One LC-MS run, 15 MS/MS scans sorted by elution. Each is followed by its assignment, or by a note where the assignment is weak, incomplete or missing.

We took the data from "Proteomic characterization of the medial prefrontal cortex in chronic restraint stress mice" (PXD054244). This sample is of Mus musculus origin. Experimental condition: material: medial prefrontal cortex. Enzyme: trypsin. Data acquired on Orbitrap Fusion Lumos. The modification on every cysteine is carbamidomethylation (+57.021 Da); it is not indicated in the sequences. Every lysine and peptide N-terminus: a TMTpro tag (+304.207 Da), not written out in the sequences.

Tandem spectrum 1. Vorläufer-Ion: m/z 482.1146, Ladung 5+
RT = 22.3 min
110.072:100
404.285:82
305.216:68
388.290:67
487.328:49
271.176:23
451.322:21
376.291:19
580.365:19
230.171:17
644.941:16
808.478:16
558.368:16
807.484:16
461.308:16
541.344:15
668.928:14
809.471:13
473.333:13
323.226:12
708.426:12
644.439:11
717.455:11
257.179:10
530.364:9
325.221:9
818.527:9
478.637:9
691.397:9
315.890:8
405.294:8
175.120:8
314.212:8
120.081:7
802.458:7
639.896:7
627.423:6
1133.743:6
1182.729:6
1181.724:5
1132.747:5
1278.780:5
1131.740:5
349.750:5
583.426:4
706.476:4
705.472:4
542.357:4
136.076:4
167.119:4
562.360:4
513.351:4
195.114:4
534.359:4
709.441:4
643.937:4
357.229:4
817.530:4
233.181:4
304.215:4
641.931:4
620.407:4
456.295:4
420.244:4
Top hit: VHKPPKVQEK
Confidence in the match: 99%
Annotation:
110.072:100 Imm-H
404.285:82 b1
305.216:68 whole tag
388.290:67 ?
487.328:49 b3++
271.176:23 b2++
451.322:21 y1
376.291:19 a1
580.365:19 y2
230.171:17 ?
644.941:16 ?
808.478:16 ?
558.368:16 ?
807.484:16 ?
461.308:16 ?
541.344:15 b2
668.928:14 y6++
809.471:13 ?
473.333:13 ?
323.226:12 ?
708.426:12 y3
644.439:11 ?
717.455:11 y7++
257.179:10 ?
530.364:9 int KP
325.221:9 b3+++
818.527:9 ?
478.637:9 y7+++
691.397:9 y3-NH3
315.890:8 ?
405.294:8 ?
175.120:8 ?
314.212:8 ?
120.081:7 ?
802.458:7 ?
639.896:7 ?
627.423:6 ?
1133.743:6 ?
1182.729:6 ?
1181.724:5 ?
1132.747:5 ?
1278.780:5 ?
1131.740:5 ?
349.750:5 ?
583.426:4 ?
706.476:4 ?
705.472:4 ?
542.357:4 ?
136.076:4 ?
167.119:4 int PP-CO
562.360:4 y2-H2O
513.351:4 a2
195.114:4 int PP
534.359:4 ?
709.441:4 ?
643.937:4 ?
357.229:4 ?
817.530:4 ?
233.181:4 ?
304.215:4 ?
641.931:4 ?
620.407:4 y5++
456.295:4 ?
420.244:4 ?

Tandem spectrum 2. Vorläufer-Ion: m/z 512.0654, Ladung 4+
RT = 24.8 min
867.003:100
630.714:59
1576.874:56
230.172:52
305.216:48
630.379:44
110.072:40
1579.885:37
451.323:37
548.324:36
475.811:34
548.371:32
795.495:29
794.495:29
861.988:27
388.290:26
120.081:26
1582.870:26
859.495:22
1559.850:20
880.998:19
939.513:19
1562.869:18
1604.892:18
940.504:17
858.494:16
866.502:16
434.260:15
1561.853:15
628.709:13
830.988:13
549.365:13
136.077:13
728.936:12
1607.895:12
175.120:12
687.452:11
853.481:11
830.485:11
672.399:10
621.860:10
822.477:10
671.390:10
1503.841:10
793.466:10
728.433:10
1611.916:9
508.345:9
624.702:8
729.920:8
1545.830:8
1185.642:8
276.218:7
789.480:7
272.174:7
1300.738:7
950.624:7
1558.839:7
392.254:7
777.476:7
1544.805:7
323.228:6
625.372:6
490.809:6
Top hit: ENKDFVRPK
Confidence in the match: 99%
Annotation:
867.003:100 ?
630.714:59 ?
1576.874:56 ?
230.172:52 ?
305.216:48 whole tag
630.379:44 ?
110.072:40 ?
1579.885:37 ?
451.323:37 y1
548.324:36 b4++
475.811:34 y5++
548.371:32 y2
795.495:29 ?
794.495:29 ?
861.988:27 ?
388.290:26 ?
120.081:26 Imm-F
1582.870:26 ?
859.495:22 ?
1559.850:20 ?
880.998:19 ?
939.513:19 ?
1562.869:18 ?
1604.892:18 ?
940.504:17 ?
858.494:16 ?
866.502:16 ?
434.260:15 b1
1561.853:15 ?
628.709:13 ?
830.988:13 ?
549.365:13 ?
136.077:13 ?
728.936:12 ?
1607.895:12 ?
175.120:12 ?
687.452:11 y3-NH3
853.481:11 ?
830.485:11 ?
672.399:10 ?
621.860:10 b5++
822.477:10 ?
671.390:10 b6++
1503.841:10 ?
793.466:10 ?
728.433:10 ?
1611.916:9 ?
508.345:9 ?
624.702:8 ?
729.920:8 ?
1545.830:8 ?
1185.642:8 ?
276.218:7 ?
789.480:7 ?
272.174:7 ?
1300.738:7 ?
950.624:7 y5
1558.839:7 ?
392.254:7 ?
777.476:7 ?
1544.805:7 ?
323.228:6 ?
625.372:6 ?
490.809:6 b3++

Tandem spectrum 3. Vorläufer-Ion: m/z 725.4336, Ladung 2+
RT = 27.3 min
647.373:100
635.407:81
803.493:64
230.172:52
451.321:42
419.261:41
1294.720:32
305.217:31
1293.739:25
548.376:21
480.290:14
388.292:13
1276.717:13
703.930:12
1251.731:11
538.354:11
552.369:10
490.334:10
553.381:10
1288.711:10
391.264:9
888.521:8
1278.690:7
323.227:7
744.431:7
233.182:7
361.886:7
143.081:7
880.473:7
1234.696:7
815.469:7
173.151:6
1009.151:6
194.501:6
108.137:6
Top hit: NLDPAPSK
Confidence in the match: 99%
Annotation:
647.373:100 b3
635.407:81 y3
803.493:64 y5
230.172:52 ?
451.321:42 y1
419.261:41 b1
1294.720:32 ?
305.217:31 whole tag
1293.739:25 ?
548.376:21 ?
480.290:14 ?
388.292:13 ?
1276.717:13 ?
703.930:12 ?
1251.731:11 ?
538.354:11 y2
552.369:10 ?
490.334:10 ?
553.381:10 ?
1288.711:10 ?
391.264:9 a1
888.521:8 ?
1278.690:7 ?
323.227:7 ?
744.431:7 b4
233.182:7 ?
361.886:7 ?
143.081:7 ?
880.473:7 ?
1234.696:7 ?
815.469:7 b5
173.151:6 ?
1009.151:6 ?
194.501:6 ?
108.137:6 ?

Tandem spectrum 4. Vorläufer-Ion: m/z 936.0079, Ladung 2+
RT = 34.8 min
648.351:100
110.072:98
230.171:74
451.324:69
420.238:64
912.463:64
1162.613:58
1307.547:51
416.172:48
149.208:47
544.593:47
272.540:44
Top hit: DLDYTHLEEK
Confidence in the match: 99%
Annotation:
648.351:100 b3
110.072:98 Imm-H
230.171:74 ?
451.324:69 y1
420.238:64 b1
912.463:64 b5
1162.613:58 b7
1307.547:51 ?
416.172:48 ?
149.208:47 ?
544.593:47 ?
272.540:44 ?

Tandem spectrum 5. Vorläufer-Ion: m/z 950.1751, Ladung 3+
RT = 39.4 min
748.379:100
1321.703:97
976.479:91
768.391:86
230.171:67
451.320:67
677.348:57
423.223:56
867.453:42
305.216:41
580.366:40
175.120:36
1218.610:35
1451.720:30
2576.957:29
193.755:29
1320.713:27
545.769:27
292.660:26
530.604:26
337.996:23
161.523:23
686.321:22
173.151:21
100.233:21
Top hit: QEDAPMIEPLVPEETKEER
Confidence in the match: 90%
Annotation:
748.379:100 b4
1321.703:97 y8
976.479:91 b6
768.391:86 ?
230.171:67 ?
451.320:67 ?
677.348:57 b3
423.223:56 ?
867.453:42 ?
305.216:41 whole tag
580.366:40 ?
175.120:36 y1
1218.610:35 b8
1451.720:30 ?
2576.957:29 ?
193.755:29 ?
1320.713:27 ?
545.769:27 ?
292.660:26 ?
530.604:26 ?
337.996:23 ?
161.523:23 ?
686.321:22 ?
173.151:21 ?
100.233:21 ?

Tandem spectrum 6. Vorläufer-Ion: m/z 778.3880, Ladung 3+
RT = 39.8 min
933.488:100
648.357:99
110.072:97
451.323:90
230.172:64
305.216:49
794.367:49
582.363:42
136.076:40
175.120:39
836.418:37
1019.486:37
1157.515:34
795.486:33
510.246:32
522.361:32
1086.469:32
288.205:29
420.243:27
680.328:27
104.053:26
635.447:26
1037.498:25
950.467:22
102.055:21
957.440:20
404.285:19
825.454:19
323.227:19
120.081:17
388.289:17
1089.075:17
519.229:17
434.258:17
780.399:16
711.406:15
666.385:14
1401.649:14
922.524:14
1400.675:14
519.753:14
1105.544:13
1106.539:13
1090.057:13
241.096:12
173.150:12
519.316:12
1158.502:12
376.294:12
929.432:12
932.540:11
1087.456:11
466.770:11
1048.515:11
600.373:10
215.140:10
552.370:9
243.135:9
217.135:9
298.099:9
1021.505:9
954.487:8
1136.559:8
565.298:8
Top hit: EMDNYEAPFHCLAK
Confidence in the match: 90%
Annotation:
933.488:100 ?
648.357:99 ?
110.072:97 Imm-H
451.323:90 y1
230.172:64 ?
305.216:49 whole tag
794.367:49 b4
582.363:42 ?
136.076:40 Imm-Y
175.120:39 ?
836.418:37 ?
1019.486:37 ?
1157.515:34 b7
795.486:33 y4
510.246:32 ?
522.361:32 y2
1086.469:32 b6
288.205:29 ?
420.243:27 ?
680.328:27 b3
104.053:26 Imm-M
635.447:26 y3
1037.498:25 ?
950.467:22 y13++
102.055:21 Imm-E
957.440:20 b5
404.285:19 ?
825.454:19 ?
323.227:19 ?
120.081:17 Imm-F
388.289:17 ?
1089.075:17 ?
519.229:17 ?
434.258:17 b1
780.399:16 ?
711.406:15 ?
666.385:14 ?
1401.649:14 b9
922.524:14 ?
1400.675:14 ?
519.753:14 ?
1105.544:13 ?
1106.539:13 ?
1090.057:13 ?
241.096:12 ?
173.150:12 ?
519.316:12 ?
1158.502:12 ?
376.294:12 ?
929.432:12 ?
932.540:11 y5
1087.456:11 ?
466.770:11 y5++
1048.515:11 ?
600.373:10 ?
215.140:10 ?
552.370:9 ?
243.135:9 ?
217.135:9 ?
298.099:9 ?
1021.505:9 ?
954.487:8 ?
1136.559:8 ?
565.298:8 b2
Likely interfering peptide: DVEMGNSVIEENEMK, 3+, precursor 778.06. Ions: 519.316 -> b2, 582.363 -> y2, 648.357 -> b3, 711.406 -> y3, 825.454 -> y4, 836.418 -> b5, 1037.498 -> b7, 1136.559 -> b8

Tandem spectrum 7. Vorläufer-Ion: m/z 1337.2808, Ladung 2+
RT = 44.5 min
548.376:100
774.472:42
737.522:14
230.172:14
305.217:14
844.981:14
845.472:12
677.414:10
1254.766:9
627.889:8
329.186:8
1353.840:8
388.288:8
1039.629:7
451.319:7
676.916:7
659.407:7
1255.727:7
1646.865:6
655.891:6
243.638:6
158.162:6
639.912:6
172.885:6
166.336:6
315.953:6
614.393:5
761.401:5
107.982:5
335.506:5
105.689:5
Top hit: KGMNTLVGYDLVPEPK
Confidence in the match: 90%
Annotation:
548.376:100 y2
774.472:42 y4
737.522:14 b1
230.172:14 ?
305.217:14 whole tag
844.981:14 ?
845.472:12 ?
677.414:10 y3
1254.766:9 ?
627.889:8 ?
329.186:8 int NTL
1353.840:8 ?
388.288:8 ?
1039.629:7 b4
451.319:7 y1
676.916:7 ?
659.407:7 y3-H2O
1255.727:7 ?
1646.865:6 ?
655.891:6 ?
243.638:6 ?
158.162:6 ?
639.912:6 ?
172.885:6 ?
166.336:6 ?
315.953:6 ?
614.393:5 ?
761.401:5 ?
107.982:5 ?
335.506:5 ?
105.689:5 ?

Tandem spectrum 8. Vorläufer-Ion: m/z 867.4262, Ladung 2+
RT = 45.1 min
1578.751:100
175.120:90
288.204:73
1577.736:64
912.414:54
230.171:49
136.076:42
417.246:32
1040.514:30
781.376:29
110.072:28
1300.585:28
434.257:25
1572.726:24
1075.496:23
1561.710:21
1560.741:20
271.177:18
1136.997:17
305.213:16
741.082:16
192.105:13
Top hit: EMESMYIEELR
Confidence in the match: 99%
Annotation:
1578.751:100 ?
175.120:90 y1
288.204:73 y2
1577.736:64 ?
912.414:54 b5
230.171:49 ?
136.076:42 Imm-Y
417.246:32 y3
1040.514:30 y8
781.376:29 b4
110.072:28 ?
1300.585:28 y10
434.257:25 b1
1572.726:24 ?
1075.496:23 ?
1561.710:21 ?
1560.741:20 ?
271.177:18 y2-NH3
1136.997:17 ?
305.213:16 whole tag
741.082:16 ?
192.105:13 ?

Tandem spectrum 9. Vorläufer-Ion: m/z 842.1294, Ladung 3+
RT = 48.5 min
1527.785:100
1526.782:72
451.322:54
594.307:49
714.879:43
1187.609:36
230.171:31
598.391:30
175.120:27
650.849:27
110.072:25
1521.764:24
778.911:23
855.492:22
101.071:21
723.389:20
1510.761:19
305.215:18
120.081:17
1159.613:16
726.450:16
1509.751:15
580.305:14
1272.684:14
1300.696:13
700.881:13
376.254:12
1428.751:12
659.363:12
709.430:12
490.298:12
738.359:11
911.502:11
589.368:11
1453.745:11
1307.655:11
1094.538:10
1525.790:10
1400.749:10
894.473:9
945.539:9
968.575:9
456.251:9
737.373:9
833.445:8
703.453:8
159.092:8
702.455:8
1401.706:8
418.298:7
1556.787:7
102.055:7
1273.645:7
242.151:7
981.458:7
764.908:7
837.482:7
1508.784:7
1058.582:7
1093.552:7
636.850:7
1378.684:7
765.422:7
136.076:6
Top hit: RFSSEFELQQLEQFK
Confidence in the match: 99%
Annotation:
1527.785:100 ?
1526.782:72 ?
451.322:54 y1
594.307:49 b7++
714.879:43 b9++
1187.609:36 b7
230.171:31 ?
598.391:30 y2
175.120:27 ?
650.849:27 b8++
110.072:25 ?
1521.764:24 ?
778.911:23 b10++
855.492:22 y4
101.071:21 Imm-Q
723.389:20 ?
1510.761:19 ?
305.215:18 whole tag
120.081:17 Imm-F
1159.613:16 a7
726.450:16 y3
1509.751:15 ?
580.305:14 ?
1272.684:14 ?
1300.696:13 b8
700.881:13 ?
376.254:12 ?
1428.751:12 b9
659.363:12 ?
709.430:12 y3-NH3
490.298:12 ?
738.359:11 ?
911.502:11 b5
589.368:11 ?
1453.745:11 ?
1307.655:11 ?
1094.538:10 ?
1525.790:10 ?
1400.749:10 a9
894.473:9 b5-NH3
945.539:9 ?
968.575:9 y5
456.251:9 b5++
737.373:9 ?
833.445:8 ?
703.453:8 ?
159.092:8 ?
702.455:8 ?
1401.706:8 ?
418.298:7 ?
1556.787:7 ?
102.055:7 Imm-E
1273.645:7 ?
242.151:7 ?
981.458:7 ?
764.908:7 ?
837.482:7 y4-H2O
1508.784:7 ?
1058.582:7 ?
1093.552:7 ?
636.850:7 ?
1378.684:7 ?
765.422:7 b4-NH3
136.076:6 ?

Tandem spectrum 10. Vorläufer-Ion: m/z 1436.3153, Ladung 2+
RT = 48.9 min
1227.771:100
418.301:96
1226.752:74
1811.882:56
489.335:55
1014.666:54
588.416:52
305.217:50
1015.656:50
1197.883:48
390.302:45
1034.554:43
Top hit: IAVGSDADVVIWDPDKMK
Confidence in the match: 60%
Annotation:
1227.771:100 ?
418.301:96 b1
1226.752:74 y5
1811.882:56 ?
489.335:55 b2
1014.666:54 y3
588.416:52 ?
305.217:50 whole tag
1015.656:50 ?
1197.883:48 ?
390.302:45 a1
1034.554:43 ?

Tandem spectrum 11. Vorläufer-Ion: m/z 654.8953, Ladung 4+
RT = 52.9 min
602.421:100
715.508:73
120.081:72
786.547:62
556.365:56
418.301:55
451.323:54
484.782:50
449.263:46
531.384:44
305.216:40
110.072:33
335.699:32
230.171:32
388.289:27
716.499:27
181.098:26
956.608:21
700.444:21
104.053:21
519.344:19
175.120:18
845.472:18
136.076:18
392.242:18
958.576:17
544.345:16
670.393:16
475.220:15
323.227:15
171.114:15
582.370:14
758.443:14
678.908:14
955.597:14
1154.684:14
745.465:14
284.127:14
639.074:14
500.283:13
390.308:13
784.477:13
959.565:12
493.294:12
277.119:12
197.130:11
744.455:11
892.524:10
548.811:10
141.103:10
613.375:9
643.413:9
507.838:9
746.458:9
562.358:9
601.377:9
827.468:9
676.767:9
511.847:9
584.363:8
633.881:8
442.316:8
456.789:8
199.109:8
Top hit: ILALAPTFEMNPMKK
Confidence in the match: 99%
Annotation:
602.421:100 b3
715.508:73 b4
120.081:72 Imm-F
786.547:62 b5
556.365:56 y4++
418.301:55 b1
451.323:54 y1
484.782:50 ?
449.263:46 ?
531.384:44 b2
305.216:40 whole tag
110.072:33 ?
335.699:32 ?
230.171:32 ?
388.289:27 ?
716.499:27 ?
181.098:26 int PT-H2O
956.608:21 ?
700.444:21 ?
104.053:21 Imm-M
519.344:19 ?
175.120:18 ?
845.472:18 ?
136.076:18 ?
392.242:18 ?
958.576:17 ?
544.345:16 ?
670.393:16 y6-NH3++
475.220:15 int PTFE
323.227:15 ?
171.114:15 int PT-CO
582.370:14 ?
758.443:14 ?
678.908:14 y6++
955.597:14 ?
1154.684:14 ?
745.465:14 ?
284.127:14 ?
639.074:14 ?
500.283:13 ?
390.308:13 a1
784.477:13 ?
959.565:12 ?
493.294:12 ?
277.119:12 int FE
197.130:11 ?
744.455:11 ?
892.524:10 ?
548.811:10 ?
141.103:10 ?
613.375:9 ?
643.413:9 ?
507.838:9 y3++
746.458:9 ?
562.358:9 ?
601.377:9 ?
827.468:9 ?
676.767:9 ?
511.847:9 ?
584.363:8 ?
633.881:8 ?
442.316:8 y2++
456.789:8 ?
199.109:8 int PT

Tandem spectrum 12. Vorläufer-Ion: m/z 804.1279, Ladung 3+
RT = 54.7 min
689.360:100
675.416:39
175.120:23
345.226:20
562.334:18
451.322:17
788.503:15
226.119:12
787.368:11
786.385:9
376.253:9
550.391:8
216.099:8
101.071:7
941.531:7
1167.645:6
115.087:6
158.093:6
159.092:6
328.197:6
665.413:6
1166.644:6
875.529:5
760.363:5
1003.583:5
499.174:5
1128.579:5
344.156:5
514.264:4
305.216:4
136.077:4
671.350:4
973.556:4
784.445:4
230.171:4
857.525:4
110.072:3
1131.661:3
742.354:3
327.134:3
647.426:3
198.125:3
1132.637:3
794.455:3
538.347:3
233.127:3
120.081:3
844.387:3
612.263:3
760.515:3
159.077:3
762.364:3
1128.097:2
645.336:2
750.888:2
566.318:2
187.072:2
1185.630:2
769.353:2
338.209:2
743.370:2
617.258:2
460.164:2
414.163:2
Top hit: AWLISQQIPQFEDVK
Confidence in the match: 99%
Annotation:
689.360:100 ?
675.416:39 b3
175.120:23 ?
345.226:20 ?
562.334:18 b2
451.322:17 y1
788.503:15 b4
226.119:12 ?
787.368:11 ?
786.385:9 ?
376.253:9 b1
550.391:8 y2
216.099:8 ?
101.071:7 Imm-Q
941.531:7 y5
1167.645:6 y7 isotope
115.087:6 ?
158.093:6 ?
159.092:6 Imm-W
328.197:6 ?
665.413:6 y3
1166.644:6 y7
875.529:5 b5
760.363:5 ?
1003.583:5 ?
499.174:5 ?
1128.579:5 ?
344.156:5 int SQQ
514.264:4 ?
305.216:4 whole tag
136.077:4 ?
671.350:4 ?
973.556:4 ?
784.445:4 ?
230.171:4 ?
857.525:4 b5-H2O
110.072:3 ?
1131.661:3 b7
742.354:3 ?
327.134:3 ?
647.426:3 a3
198.125:3 ?
1132.637:3 ?
794.455:3 y4
538.347:3 ?
233.127:3 ?
120.081:3 Imm-F
844.387:3 ?
612.263:3 ?
760.515:3 ?
159.077:3 ?
762.364:3 ?
1128.097:2 ?
645.336:2 ?
750.888:2 ?
566.318:2 ?
187.072:2 ?
1185.630:2 ?
769.353:2 ?
338.209:2 ?
743.370:2 ?
617.258:2 int PQFED
460.164:2 ?
414.163:2 ?

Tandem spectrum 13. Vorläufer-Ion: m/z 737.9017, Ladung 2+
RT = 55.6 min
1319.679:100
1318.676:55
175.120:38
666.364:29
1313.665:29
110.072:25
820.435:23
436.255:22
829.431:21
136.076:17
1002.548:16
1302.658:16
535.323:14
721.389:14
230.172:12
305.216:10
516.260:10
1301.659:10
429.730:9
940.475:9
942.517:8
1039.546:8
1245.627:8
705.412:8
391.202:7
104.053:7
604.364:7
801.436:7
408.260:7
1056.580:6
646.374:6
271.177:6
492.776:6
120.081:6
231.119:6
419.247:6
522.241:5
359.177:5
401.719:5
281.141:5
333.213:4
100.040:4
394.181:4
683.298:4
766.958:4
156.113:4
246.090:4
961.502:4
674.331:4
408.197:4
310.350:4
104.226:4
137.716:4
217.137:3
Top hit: MVMYLNMLR
Confidence in the match: 99%
Annotation:
1319.679:100 ?
1318.676:55 ?
175.120:38 y1
666.364:29 b3
1313.665:29 ?
110.072:25 ?
820.435:23 ?
436.255:22 b1
829.431:21 b4
136.076:17 Imm-Y
1002.548:16 ?
1302.658:16 ?
535.323:14 b2
721.389:14 ?
230.172:12 ?
305.216:10 whole tag
516.260:10 y4-NH3
1301.659:10 ?
429.730:9 ?
940.475:9 y7
942.517:8 b5
1039.546:8 y8
1245.627:8 ?
705.412:8 ?
391.202:7 int YLN
104.053:7 Imm-M
604.364:7 ?
801.436:7 a4
408.260:7 a1
1056.580:6 ?
646.374:6 y5
271.177:6 y2-NH3
492.776:6 ?
120.081:6 ?
231.119:6 ?
419.247:6 y3
522.241:5 int MYLN
359.177:5 int LNM
401.719:5 ?
281.141:5 ?
333.213:4 ?
100.040:4 ?
394.181:4 int VMY
683.298:4 ?
766.958:4 ?
156.113:4 ?
246.090:4 ?
961.502:4 ?
674.331:4 ?
408.197:4 int MYL
310.350:4 ?
104.226:4 ?
137.716:4 ?
217.137:3 ?

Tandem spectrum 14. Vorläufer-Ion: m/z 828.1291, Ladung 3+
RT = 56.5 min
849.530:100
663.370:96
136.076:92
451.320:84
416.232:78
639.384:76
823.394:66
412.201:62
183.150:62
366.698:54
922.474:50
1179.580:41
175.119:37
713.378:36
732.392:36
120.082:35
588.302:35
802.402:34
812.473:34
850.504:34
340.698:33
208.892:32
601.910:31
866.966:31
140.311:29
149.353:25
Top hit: ETQCVEQLVLEPLGMK
Confidence in the match: 90%
Annotation:
849.530:100 y5
663.370:96 b3
136.076:92 ?
451.320:84 y1
416.232:78 ?
639.384:76 y3
823.394:66 b4
412.201:62 ?
183.150:62 ?
366.698:54 ?
922.474:50 b5
1179.580:41 b7
175.119:37 ?
713.378:36 ?
732.392:36 ?
120.082:35 ?
588.302:35 ?
802.402:34 ?
812.473:34 ?
850.504:34 ?
340.698:33 ?
208.892:32 ?
601.910:31 ?
866.966:31 ?
140.311:29 ?
149.353:25 ?

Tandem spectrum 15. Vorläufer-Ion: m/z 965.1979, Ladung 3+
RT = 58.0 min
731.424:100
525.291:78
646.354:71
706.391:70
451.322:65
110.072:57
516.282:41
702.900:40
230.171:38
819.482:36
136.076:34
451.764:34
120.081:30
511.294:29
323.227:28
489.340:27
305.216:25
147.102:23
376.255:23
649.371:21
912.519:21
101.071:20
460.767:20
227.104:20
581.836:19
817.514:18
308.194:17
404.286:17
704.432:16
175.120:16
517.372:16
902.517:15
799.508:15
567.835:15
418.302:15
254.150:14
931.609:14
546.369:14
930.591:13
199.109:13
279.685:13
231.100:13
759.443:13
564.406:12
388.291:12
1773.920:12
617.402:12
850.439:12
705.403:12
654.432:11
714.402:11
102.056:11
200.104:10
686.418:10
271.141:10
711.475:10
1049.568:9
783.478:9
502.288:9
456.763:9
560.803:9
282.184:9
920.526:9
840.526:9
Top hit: VLHEEHIELLMEEFEFLK
Confidence in the match: 99%
Annotation:
731.424:100 ?
525.291:78 b6++
646.354:71 b8++
706.391:70 ?
451.322:65 y1
110.072:57 Imm-H
516.282:41 b6-H2O++
702.900:40 b9++
230.171:38 ?
819.482:36 ?
136.076:34 ?
451.764:34 ?
120.081:30 Imm-F
511.294:29 ?
323.227:28 ?
489.340:27 ?
305.216:25 whole tag
147.102:23 ?
376.255:23 ?
649.371:21 ?
912.519:21 b5
101.071:20 ?
460.767:20 ?
227.104:20 ?
581.836:19 b7++
817.514:18 ?
308.194:17 ?
404.286:17 b1
704.432:16 ?
175.120:16 ?
517.372:16 b2
902.517:15 ?
799.508:15 ?
567.835:15 ?
418.302:15 ?
254.150:14 ?
931.609:14 ?
546.369:14 ?
930.591:13 ?
199.109:13 ?
279.685:13 ?
231.100:13 ?
759.443:13 b10++
564.406:12 y2
388.291:12 ?
1773.920:12 ?
617.402:12 ?
850.439:12 ?
705.403:12 ?
654.432:11 b3
714.402:11 ?
102.056:11 Imm-E
200.104:10 ?
686.418:10 ?
271.141:10 ?
711.475:10 y3
1049.568:9 b6
783.478:9 b4
502.288:9 ?
456.763:9 b5++
560.803:9 ?
282.184:9 ?
920.526:9 ?
840.526:9 y4